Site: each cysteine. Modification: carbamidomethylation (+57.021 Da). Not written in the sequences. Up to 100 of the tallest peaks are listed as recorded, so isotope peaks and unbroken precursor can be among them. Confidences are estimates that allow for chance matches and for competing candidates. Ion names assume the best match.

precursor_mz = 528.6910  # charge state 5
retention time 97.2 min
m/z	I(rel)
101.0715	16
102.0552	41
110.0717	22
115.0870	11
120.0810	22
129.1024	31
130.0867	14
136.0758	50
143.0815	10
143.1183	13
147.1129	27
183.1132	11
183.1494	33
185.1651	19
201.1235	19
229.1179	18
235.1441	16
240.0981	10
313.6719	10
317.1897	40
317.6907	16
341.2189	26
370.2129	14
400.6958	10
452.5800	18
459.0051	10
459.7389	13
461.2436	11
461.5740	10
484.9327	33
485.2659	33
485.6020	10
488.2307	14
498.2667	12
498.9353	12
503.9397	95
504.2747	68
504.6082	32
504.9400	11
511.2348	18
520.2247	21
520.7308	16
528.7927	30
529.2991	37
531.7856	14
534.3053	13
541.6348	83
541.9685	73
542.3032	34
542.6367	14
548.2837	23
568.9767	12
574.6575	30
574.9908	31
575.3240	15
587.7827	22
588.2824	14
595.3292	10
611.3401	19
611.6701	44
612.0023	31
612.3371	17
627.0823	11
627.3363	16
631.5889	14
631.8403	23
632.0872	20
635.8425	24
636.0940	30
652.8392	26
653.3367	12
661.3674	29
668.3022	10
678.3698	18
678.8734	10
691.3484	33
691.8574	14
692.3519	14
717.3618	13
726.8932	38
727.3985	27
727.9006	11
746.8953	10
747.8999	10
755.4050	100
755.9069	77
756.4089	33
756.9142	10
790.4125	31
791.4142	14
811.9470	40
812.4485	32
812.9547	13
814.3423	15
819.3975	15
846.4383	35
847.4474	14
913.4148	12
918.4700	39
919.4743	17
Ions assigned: 147.1129 -> y1, 313.6719 -> y5++, 370.2129 -> y6++, 531.7856 -> y9++, 678.3698 -> y11++, 452.5800 -> y11+++, 726.8932 -> y12++, 484.9327 -> y12+++, 755.4050 -> y13++, 503.9397 -> y13+++, 811.9470 -> y14++, 541.6348 -> y14+++, 574.6575 -> y15+++, 548.2837 -> b4, 661.3674 -> b5, 790.4125 -> b6, 918.4700 -> b7, 459.7389 -> b7++, 129.1024 -> y1-H2O, 130.0867 -> y1-NH3, 201.1235 -> y2-NH3, 746.8953 -> y13-NH3++, 235.1441 -> a2, 341.2189 -> internal-QVI, 101.0715 -> imm(Q), 102.0552 -> imm(E), 110.0717 -> imm(H), 136.0758 -> imm(Y), 485.2659 -> y12+++ 13C, 485.6020 -> y12+++ 13C2, 504.2747 -> y13+++ 13C, 504.6082 -> y13+++ 13C2, 504.9400 -> y13+++ 13C3, 541.9685 -> y14+++ 13C, 542.3032 -> y14+++ 13C2, 542.6367 -> y14+++ 13C3, 574.9908 -> y15+++ 13C, 575.3240 -> y15+++ 13C2, 678.8734 -> y11++ 13C, 727.3985 -> y12++ 13C, 727.9006 -> y12++ 13C2, 755.9069 -> y13++ 13C, 756.4089 -> y13++ 13C2, 756.9142 -> y13++ 13C3, 791.4142 -> b6 13C, 812.4485 -> y14++ 13C, 812.9547 -> y14++ 13C2, 919.4743 -> b7 13C
ID: VYREIEQVIGPHRPPELHDRAK (almost certain, 99%)
Theoretical neutral mass: 2638.4092 Da | Precursor mass error: +3.6 ppm | Explained intensity: 61% | Backbone bonds with an ion: 12 of 21 | Taxon: Homo sapiens | Neutral mass: 2638.419 Da

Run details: The sample was taken from Homo sapiens. The proteins had been digested by trypsin. The experiment used HCD for fragmentation.